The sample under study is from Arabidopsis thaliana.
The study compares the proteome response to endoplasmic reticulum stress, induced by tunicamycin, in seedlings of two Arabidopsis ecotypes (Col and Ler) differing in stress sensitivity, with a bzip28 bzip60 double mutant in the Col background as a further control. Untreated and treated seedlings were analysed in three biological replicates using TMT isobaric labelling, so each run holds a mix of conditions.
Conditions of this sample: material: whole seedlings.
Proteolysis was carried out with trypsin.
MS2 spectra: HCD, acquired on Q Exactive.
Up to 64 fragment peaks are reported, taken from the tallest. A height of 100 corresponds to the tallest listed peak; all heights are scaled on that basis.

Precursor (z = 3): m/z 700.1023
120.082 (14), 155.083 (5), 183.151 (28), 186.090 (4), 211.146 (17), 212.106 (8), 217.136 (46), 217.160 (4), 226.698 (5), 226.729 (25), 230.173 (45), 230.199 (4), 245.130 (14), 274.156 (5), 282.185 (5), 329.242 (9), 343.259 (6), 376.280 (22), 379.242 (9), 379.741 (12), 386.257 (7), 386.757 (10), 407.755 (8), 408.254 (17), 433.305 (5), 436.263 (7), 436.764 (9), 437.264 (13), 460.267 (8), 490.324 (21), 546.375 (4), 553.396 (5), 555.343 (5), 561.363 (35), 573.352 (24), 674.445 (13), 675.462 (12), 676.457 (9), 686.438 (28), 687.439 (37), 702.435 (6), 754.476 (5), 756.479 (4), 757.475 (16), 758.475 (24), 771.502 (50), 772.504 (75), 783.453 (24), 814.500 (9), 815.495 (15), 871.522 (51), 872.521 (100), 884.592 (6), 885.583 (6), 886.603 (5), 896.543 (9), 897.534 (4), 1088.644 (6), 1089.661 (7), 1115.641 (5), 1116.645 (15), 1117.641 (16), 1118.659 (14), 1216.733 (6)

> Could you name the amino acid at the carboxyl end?
Lysine, K.

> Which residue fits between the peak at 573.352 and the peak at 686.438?
The distance between the peaks is 113.086, which fits the residue mass of leucine or isoleucine (L/I), 113.084.

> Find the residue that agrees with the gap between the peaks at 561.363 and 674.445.
It works out to 113.082, which fits leucine or isoleucine (L/I) (residue mass 113.084).

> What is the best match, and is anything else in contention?
(+229.16)-ETLIAGGPFVLPLANK(+229.16)
Certainty: 0.99

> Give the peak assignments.
120.082 (imm. F) | 186.090 (internal AGG) | 212.106 (internal GGP) | 230.173 (cleaved tag) | 282.185 (internal PLA) | 376.280 (y1) | 386.257 (y5++) | 460.267 (b2) | 490.324 (y2) | 555.343 (b3-H2O) | 561.363 (y3) | 573.352 (b3) | 674.445 (y4) | 686.438 (b4) | 754.476 (y5-NH3) | 757.475 (b5) | 771.502 (y5) | 814.500 (b6) | 871.522 (b7) | 884.592 (y6) | 885.583 (y6 isotope) | 1115.641 (b9)

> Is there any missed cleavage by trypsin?
None were missed.

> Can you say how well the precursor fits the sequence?
The theoretical m/z is 700.0941, which gives an error of +11.8 ppm.

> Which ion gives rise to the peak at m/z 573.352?
Peak at m/z 573.352, assigned b3: the first 3 residues (ETL), charge 1+.